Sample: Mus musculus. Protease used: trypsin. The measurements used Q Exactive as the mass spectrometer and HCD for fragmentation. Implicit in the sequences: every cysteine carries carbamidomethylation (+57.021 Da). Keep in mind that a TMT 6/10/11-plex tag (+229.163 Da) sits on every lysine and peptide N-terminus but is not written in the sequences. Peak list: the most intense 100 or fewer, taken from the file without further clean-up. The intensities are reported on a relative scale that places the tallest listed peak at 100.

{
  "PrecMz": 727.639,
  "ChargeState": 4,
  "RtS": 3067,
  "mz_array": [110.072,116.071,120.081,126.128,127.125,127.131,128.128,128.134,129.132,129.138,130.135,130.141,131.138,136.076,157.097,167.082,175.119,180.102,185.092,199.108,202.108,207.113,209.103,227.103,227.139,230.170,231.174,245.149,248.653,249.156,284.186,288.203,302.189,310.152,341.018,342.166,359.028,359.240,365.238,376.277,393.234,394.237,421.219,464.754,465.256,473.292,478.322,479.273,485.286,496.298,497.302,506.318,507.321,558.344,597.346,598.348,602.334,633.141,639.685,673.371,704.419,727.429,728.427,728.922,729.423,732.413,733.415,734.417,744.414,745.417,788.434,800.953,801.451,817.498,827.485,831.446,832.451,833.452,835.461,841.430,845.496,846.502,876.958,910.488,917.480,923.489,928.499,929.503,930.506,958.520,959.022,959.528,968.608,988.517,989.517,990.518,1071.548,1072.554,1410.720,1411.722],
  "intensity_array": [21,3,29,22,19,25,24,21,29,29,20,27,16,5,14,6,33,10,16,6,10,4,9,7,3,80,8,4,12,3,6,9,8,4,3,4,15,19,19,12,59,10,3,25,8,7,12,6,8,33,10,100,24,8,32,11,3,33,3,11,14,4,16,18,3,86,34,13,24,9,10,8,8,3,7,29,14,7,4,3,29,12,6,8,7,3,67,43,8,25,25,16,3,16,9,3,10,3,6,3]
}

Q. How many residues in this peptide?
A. Residues: 21.

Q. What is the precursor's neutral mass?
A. The neutral mass is 2906.527 Da, from (m/z − 1.00728) × 4.

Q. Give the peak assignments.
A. {"175.119": "y1+", "288.203": "y2+", "359.240": "y3+", "496.298": "y4+", "248.653": "y4++", "597.346": "y5+", "744.414": "y6+", "831.446": "y7+", "928.499": "y8+", "464.754": "y8++", "393.234": "b1+", "506.318": "b2+", "732.413": "b4+", "845.496": "b5+", "479.273": "y4-NH3+", "910.488": "y8-H2O+", "827.485": "b5-H2O+", "365.238": "a1+", "478.322": "a2+", "704.419": "a4+", "817.498": "a5+", "157.097": "int PS-CO", "167.082": "int PS-H2O", "185.092": "int PS", "199.108": "int PE-CO", "209.103": "int HA", "227.103": "int PE", "310.152": "int THA", "473.292": "int KD", "558.344": "int AEK", "602.334": "int EKD", "673.371": "int AEKD", "110.072": "imm H", "120.081": "imm F", "136.076": "imm Y", "230.170": "cleaved tag", "126.128": "tag reporter", "127.125": "tag reporter", "127.131": "tag reporter", "128.128": "tag reporter", "128.134": "tag reporter", "129.132": "tag reporter", "129.138": "tag reporter", "130.135": "tag reporter", "130.141": "tag reporter", "131.138": "tag reporter", "231.174": "cleaved tag isotope", "249.156": "y4++ isotope", "394.237": "b1+ isotope", "465.256": "y8++ isotope", "497.302": "y4+ isotope", "507.321": "b2+ isotope", "598.348": "y5+ isotope", "733.415": "b4+ isotope", "734.417": "b4+ 2nd isotope", "745.417": "y6+ isotope", "832.451": "y7+ isotope", "833.452": "y7+ 2nd isotope", "846.502": "b5+ isotope", "929.503": "y8+ isotope", "930.506": "y8+ 2nd isotope"}

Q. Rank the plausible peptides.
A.
- YLPELM[Oxidation]AEKDSLDPSFTHALR: secure

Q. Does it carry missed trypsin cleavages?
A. Uncut after K9; total 1.

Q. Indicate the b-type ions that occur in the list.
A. b1, b2, b4 and b5.